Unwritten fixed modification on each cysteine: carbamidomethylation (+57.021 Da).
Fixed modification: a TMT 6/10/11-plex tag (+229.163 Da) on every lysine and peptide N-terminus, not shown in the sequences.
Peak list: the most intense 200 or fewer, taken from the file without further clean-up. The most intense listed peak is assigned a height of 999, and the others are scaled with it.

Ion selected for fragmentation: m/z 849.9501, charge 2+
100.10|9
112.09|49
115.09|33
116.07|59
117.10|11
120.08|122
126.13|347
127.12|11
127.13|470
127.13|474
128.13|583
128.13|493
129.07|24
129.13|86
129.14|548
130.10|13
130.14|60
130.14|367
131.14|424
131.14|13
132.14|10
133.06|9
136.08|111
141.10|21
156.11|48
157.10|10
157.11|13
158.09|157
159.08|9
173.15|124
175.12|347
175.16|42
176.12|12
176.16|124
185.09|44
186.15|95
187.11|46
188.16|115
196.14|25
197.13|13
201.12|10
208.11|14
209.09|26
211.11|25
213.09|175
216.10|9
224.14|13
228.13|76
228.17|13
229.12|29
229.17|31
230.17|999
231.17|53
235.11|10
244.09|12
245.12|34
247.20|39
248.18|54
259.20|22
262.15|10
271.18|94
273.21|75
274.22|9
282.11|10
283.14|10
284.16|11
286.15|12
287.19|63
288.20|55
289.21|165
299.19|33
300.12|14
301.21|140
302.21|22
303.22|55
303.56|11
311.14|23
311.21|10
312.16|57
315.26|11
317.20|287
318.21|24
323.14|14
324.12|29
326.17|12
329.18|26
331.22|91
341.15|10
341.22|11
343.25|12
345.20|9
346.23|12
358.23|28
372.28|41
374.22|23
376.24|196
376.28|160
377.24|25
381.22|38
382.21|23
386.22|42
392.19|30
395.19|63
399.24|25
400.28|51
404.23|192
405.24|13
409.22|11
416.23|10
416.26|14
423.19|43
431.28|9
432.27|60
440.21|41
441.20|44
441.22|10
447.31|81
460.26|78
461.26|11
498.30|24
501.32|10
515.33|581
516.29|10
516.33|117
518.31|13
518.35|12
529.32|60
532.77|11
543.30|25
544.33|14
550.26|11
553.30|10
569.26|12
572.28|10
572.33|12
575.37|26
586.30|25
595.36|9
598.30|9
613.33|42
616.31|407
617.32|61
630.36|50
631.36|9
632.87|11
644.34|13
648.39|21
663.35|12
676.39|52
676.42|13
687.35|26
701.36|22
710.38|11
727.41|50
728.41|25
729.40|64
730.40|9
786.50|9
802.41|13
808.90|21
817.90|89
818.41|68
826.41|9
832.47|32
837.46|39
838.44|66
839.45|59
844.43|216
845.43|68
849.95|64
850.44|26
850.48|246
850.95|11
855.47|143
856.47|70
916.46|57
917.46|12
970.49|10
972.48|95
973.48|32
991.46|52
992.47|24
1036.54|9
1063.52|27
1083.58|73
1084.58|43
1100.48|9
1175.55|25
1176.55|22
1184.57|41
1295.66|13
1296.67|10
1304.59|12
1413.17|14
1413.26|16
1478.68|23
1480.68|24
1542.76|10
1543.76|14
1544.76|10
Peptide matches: {"SSPDLDQPDVQIR": "high"}
Modifications: only the fixed ones
Theoretical neutral mass: 1697.8787 Da
Mass error: +4.1 ppm
Share of listed intensity explained: 71%
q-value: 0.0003
Species: Emiliania huxleyi
Measured neutral mass: 1697.886 Da
Order taken from the database: P3-D4
Marked peaks: 112.09 [R-NH3 immonium], 126.13 [tag reporter], 127.12 [tag reporter], 127.13 [tag reporter], 127.13 [tag reporter], 128.13 [tag reporter], 128.13 [tag reporter], 129.13 [tag reporter], 129.14 [tag reporter], 130.14 [tag reporter], 130.14 [tag reporter], 131.14 [tag reporter], 131.14 [tag reporter], 132.14 [tag reporter iso1], 157.10 [int SP-CO], 157.11 [y(1)-H2O], 158.09 [y(1)-NH3], 175.12 [y(1)], 176.12 [y(1) iso1], 185.09 [int SP], 201.12 [int DL-CO], 213.09 [int PD], 216.10 [int DQ-CO], 228.13 [int VQ], 229.12 [int DL], 230.17 [tag ion], 231.17 [tag ion iso1], 244.09 [int DQ], 271.18 [y(2)-NH3], 282.11 [int SPD-H2O], 288.20 [y(2)], 289.21 [a(1)], 300.12 [int SPD], 312.16 [int PDV], 317.20 [b(1)], 318.21 [b(1) iso1], 326.17 [int PDL], 341.15 [int DQP], 341.22 [int VQI], 376.24 [a(2)], 377.24 [a(2) iso1], 386.22 [b(2)-H2O], 399.24 [y(3)-NH3], 404.23 [b(2)], 405.24 [b(2) iso1], 416.26 [y(3)], 440.21 [int QPDV], 441.20 [int PDLD], 441.22 [int QPDV iso1], 498.30 [y(4)-NH3], 515.33 [y(4)], 516.33 [y(4) iso1], 553.30 [int PDVQI], 569.26 [int PDLDQ], 598.30 [b(4)-H2O], 613.33 [y(5)-NH3], 616.31 [b(4)], 617.32 [b(4) iso1], 630.36 [y(5)], 631.36 [y(5) iso1], 710.38 [y(6)-NH3], 727.41 [y(6)], 728.41 [y(6) iso1], 729.40 [b(5)], 730.40 [b(5) iso1], 826.41 [b(6)-H2O], 837.46 [y(7)-H2O], 838.44 [y(7)-NH3], 839.45 [y(7)-NH3 iso1], 844.43 [b(6)], 845.43 [b(6) iso1], 849.95 [precursor^2+], 850.44 [precursor^2+ iso1], 850.95 [precursor^2+ iso2], 855.47 [y(7)], 856.47 [y(7) iso1], 970.49 [y(8)], 972.48 [b(7)], 973.48 [b(7) iso1], 1083.58 [y(9)], 1084.58 [y(9) iso1], 1184.57 [b(9)], 1295.66 [y(11)], 1296.67 [y(11) iso1]

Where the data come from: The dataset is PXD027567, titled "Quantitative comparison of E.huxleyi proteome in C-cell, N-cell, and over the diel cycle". Species sampled: Emiliania huxleyi. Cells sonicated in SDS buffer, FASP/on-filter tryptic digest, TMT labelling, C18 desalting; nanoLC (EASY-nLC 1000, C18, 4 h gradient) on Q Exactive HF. Cleaved with trypsin. Precursors were fragmented using HCD; instrument: Q Exactive HF.